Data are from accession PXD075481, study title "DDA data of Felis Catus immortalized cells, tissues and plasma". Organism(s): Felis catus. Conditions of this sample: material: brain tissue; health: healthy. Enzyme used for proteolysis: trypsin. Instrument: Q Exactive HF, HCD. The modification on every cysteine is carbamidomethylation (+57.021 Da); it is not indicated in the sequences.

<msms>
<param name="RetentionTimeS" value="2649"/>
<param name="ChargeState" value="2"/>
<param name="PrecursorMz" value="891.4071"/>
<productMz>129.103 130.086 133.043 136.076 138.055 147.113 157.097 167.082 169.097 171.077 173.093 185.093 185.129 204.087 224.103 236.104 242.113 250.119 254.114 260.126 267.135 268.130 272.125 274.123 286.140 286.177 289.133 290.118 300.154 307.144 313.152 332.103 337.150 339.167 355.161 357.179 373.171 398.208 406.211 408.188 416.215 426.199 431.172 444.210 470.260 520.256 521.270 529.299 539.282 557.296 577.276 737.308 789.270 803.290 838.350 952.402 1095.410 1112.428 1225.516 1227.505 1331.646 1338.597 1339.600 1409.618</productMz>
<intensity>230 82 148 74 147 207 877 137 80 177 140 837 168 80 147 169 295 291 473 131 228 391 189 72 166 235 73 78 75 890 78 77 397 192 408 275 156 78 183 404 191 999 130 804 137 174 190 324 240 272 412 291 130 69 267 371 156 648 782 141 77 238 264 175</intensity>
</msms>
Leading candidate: SPSTAILCNTCGNVCK (high)
Modifications: only the fixed ones | Calculated monoisotopic mass: 1780.7906 Da | Precursor mass error: +5.1 ppm | Protein match: LIM zinc-binding domain-containing protein (ELAPOR2, A0ABI7ZFJ8) | Residues: 298-313 | Organism: Felis catus | Measured neutral mass: 1780.800 Da | Order not fixed by the main ion series: S1-P2
Explained peaks:
mz,ion
426.199,b5-H2O
307.144,y2
157.097,a2
185.093,b2
444.210,b5
1225.516,y10
1112.428,y9
254.114,b3-H2O
577.276,y5
355.161,b4-H2O
268.130,internal PST-H2O
952.402,y8
529.299,a6
242.113,internal STA-H2O
737.308,y6
357.179,internal PSTA
557.296,b6
838.350,y7
1339.600,y11 isotope
539.282,b6-H2O
1338.597,y11
286.177,internal TAI
129.103,y1-H2O
147.113,y1
416.215,a5
272.125,b3
406.211,y3
520.256,y4
185.129,internal AI
286.140,internal PST
1095.410,y9-NH3
373.171,b4
133.043,Imm-C(cam)
173.093,internal TA
470.260,internal PSTAI
167.082,b2-H2O
260.126,internal STA
431.172,internal CGNV
130.086,y1-NH3
290.118,y2-NH3
332.103,internal CGN
289.133,y2-H2O
274.123,internal LC